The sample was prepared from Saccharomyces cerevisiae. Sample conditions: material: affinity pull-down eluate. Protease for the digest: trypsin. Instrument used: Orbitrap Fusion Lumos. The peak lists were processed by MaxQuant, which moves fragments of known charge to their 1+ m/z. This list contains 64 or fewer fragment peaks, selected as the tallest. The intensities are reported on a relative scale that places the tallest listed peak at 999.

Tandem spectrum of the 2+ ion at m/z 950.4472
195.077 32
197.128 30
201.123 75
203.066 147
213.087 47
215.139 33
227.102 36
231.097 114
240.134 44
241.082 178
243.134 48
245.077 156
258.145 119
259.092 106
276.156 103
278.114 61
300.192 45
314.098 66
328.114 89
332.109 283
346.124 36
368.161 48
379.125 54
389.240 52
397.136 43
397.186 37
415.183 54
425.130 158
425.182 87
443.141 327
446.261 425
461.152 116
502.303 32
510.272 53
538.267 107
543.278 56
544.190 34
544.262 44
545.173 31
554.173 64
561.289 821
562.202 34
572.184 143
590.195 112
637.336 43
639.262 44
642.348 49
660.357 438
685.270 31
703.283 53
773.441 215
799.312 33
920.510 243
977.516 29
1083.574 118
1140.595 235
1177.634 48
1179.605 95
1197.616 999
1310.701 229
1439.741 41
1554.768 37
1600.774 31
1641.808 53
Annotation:
y2 276.156
y3 389.240
y4 446.261
y5 561.289
y6 660.357
y7 773.441
y8 920.510
y9 1083.574
y10 1140.595
y11 1197.616
y12 1310.701
y13 1439.741
y14 1554.768
y15 1641.808
b2 259.092
b3 346.124
b4 461.152
b5 590.195
b6 703.283
y2-H2O 258.145
y5-H2O 543.278
y5-NH3 544.262
y6-H2O 642.348
y11-H2O 1179.605
b2-H2O 241.082
b3-H2O 328.114
b4-H2O 443.141
b5-H2O 572.184
b6-H2O 685.270
b8-H2O 799.312
a2 231.097
a5 562.202
internal-SD 203.066
internal-EI-CO 215.139
internal-EI 243.134
internal-DE 245.077
internal-GGY 278.114
internal-ESD-H2O 314.098
internal-ESD 332.109
internal-GYF 368.161
internal-DEIG 415.183
internal-GGYF 425.182
Match: EESDEIGGYFIVN(deam)GIEK, probability 0.99
PTMs: deamidation on N13 | Molecular formula: C84H126N18O32 | Monoisotopic mass: 1898.8786 Da | Precursor error: +0.7 ppm | Matched intensity: 86% | Cleavages seen: 14 of 16 | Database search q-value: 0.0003 | Protein: DNA-directed RNA polymerase I subunit RPA135 (RPA135, P22138) | Protein's organism: Saccharomyces cerevisiae | Order not shown by the fragments: E16-K17